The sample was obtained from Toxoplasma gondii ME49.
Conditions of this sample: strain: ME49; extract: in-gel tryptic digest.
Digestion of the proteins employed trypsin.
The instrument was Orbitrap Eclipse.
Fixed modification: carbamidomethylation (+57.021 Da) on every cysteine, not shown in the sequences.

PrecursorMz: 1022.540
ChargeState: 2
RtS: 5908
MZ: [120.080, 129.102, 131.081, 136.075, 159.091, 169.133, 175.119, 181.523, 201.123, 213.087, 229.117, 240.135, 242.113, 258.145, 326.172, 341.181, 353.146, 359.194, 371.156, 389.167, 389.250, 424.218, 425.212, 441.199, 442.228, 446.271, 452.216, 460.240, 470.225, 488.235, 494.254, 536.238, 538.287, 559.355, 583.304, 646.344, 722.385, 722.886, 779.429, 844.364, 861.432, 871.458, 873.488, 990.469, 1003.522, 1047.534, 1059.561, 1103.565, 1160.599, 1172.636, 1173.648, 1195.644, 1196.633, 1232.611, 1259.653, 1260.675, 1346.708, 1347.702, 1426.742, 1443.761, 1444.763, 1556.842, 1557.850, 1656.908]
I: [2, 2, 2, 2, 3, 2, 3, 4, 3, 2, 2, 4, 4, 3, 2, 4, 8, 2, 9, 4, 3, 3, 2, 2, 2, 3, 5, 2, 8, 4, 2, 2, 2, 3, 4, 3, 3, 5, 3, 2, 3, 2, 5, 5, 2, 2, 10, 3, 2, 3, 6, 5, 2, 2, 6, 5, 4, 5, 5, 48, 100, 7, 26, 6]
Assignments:
| m/z | ion |
|---|---|
| 175.119 | y1+ |
| 389.250 | y3+ |
| 559.355 | y5+ |
| 873.488 | y7+ |
| 1059.561 | y9+ |
| 1172.636 | y10+ |
| 1346.708 | y12+ |
| 1443.761 | y13+ |
| 722.385 | y13++ |
| 1556.842 | y14+ |
| 389.167 | b4+ |
| 488.235 | b5+ |
| 1426.742 | y13-NH3+ |
| 213.087 | b2-H2O+ |
| 371.156 | b4-H2O+ |
| 470.225 | b5-H2O+ |
| 583.304 | b6-H2O+ |
| 460.240 | a5+ |
| 240.135 | int GTV-H2O |
| 258.145 | int GTV |
| 359.194 | int TGTV |
| 442.228 | int PSSLG |
| 159.091 | W immonium |
| 1347.702 | y12+ isotope |
Sequence: ETGTVLPSSLGEWQGLTLR
Conf.: firm
Also possible: -
Calculated monoisotopic mass: 2043.0637 Da
Backbone bonds with an ion: 10 of 18
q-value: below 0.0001
Source protein: Omega secalin, putative (TGME49_231960, S8EZU9)
Location: 1827-1845
Species: Toxoplasma gondii
Measured neutral mass: 2043.065 Da
Residues whose order the peaks leave open: E1-T4, G11-E12, W13-Q14, G15-L16, T17-L18